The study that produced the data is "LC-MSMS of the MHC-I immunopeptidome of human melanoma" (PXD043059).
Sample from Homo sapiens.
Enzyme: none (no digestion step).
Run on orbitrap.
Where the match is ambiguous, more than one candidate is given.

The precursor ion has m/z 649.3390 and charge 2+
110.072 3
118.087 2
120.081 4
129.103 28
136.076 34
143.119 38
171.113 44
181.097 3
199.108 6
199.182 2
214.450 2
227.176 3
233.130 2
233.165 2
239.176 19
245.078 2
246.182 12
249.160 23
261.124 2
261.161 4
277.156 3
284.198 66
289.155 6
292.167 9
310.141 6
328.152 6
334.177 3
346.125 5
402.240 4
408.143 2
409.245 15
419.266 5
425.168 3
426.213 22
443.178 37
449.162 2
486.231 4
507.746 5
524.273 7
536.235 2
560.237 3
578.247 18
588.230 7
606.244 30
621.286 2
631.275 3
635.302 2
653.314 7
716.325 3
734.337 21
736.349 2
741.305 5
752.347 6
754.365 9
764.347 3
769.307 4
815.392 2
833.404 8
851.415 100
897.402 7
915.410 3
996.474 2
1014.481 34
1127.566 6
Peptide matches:
1) GLLYPTEDYKV (0.99)
Chemical formula: C61H92N12O19; Share of listed intensity explained: 79%; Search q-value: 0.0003; Order not shown by the fragments: G1-L2
Interpreted peaks: {"118.09": "y1+", "246.18": "y2+", "409.25": "y3+", "524.27": "y4+", "653.31": "y5+", "754.37": "y6+", "851.42": "y7+", "426.21": "y7++", "1014.48": "y8+", "507.75": "y8++", "1127.57": "y9+", "171.11": "b2+", "284.20": "b3+", "635.30": "y5-H2O+", "736.35": "y6-H2O+", "833.40": "y7-H2O+", "996.47": "y8-H2O+", "143.12": "a2+", "181.10": "internal PT-H2O", "199.11": "internal PT", "199.18": "internal LL-CO", "227.18": "internal LL", "233.13": "internal YP-CO", "245.08": "internal ED", "249.16": "internal LY-CO", "261.12": "internal YP", "277.16": "internal LY", "292.17": "internal YK", "310.14": "internal PTE-H2O", "328.15": "internal PTE", "346.13": "internal TED", "408.14": "internal EDY", "443.18": "internal PTED", "536.24": "internal EDYK", "606.24": "internal PTEDY", "734.34": "internal PTEDYK", "136.08": "imm Y"}